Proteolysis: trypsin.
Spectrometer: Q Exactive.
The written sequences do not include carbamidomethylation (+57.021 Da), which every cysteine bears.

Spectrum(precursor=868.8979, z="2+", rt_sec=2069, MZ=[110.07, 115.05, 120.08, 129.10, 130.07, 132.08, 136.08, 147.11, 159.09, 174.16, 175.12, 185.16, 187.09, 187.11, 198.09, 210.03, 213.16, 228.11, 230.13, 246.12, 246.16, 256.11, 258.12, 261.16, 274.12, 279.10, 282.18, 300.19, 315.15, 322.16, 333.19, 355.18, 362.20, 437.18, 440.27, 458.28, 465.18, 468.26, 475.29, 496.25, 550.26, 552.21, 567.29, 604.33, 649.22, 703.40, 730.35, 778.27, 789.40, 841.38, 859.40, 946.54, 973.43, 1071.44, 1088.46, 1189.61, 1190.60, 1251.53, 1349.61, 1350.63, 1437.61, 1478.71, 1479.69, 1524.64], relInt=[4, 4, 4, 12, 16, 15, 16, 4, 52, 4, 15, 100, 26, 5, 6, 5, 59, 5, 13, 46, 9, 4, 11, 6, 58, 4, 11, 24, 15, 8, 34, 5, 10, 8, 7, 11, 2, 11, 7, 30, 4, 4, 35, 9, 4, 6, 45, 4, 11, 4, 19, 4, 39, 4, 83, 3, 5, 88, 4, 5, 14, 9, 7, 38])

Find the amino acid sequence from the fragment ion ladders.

The precursor at m/z 868.8979, charge 2+, has a neutral mass of 1735.781 Da.

Beginning at water plus a proton (19.018), read the y ions from the C-terminus:
y1 175.12: +156.10 = R
y2 246.16: +71.04 = A
y3 333.19: +87.03 = S
y4 496.25: +163.06 = Y
y5 567.29: +71.04 = A
y6 730.35: +163.06 = Y
y7 859.40: +129.05 = E
y8 973.43: +114.03 = N
y9 1088.46: +115.03 = D
y10 1251.53: +163.07 = Y
y11 1437.61: +186.08 = W
y12 1524.64: +87.03 = S
The whole peptide (MH+) lies 212.15 above the last y ion, matching a mass that would fit L/I + V

b series, reading in from the N-terminus, initial value a proton (1.007):
b2 213.16: +212.15 = a mass that would fit L/I + V
b3 300.19: +87.03 = S

Reading, N- to C-terminus: <212.15>SWYDNEYAYSAR (unresolved stretches are given as masses).

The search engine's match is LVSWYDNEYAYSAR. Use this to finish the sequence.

212.15: LV, 212.152 by calculation
Peptide mass: 1735.784 Da (calculated).

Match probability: 99%
Marked peaks: 175.12 = y1, 246.16 = y2, 333.19 = y3, 496.25 = y4, 567.29 = y5, 730.35 = y6, 859.40 = y7, 973.43 = y8, 1088.46 = y9, 1251.53 = y10, 1437.61 = y11, 1524.64 = y12, 213.16 = b2, 300.19 = b3, 550.26 = y5-NH3, 841.38 = y7-H2O, 1071.44 = y9-NH3, 282.18 = b3-H2O, 468.26 = b4-H2O, 185.16 = a2, 187.11 = internal VS, 246.12 = internal SW-CO, 256.11 = internal SW-H2O, 274.12 = internal SW, 279.10 = internal YD, 437.18 = internal SWY, 465.18 = internal WYD, 552.21 = internal SWYD, 136.08 = imm. Y, 159.09 = imm. W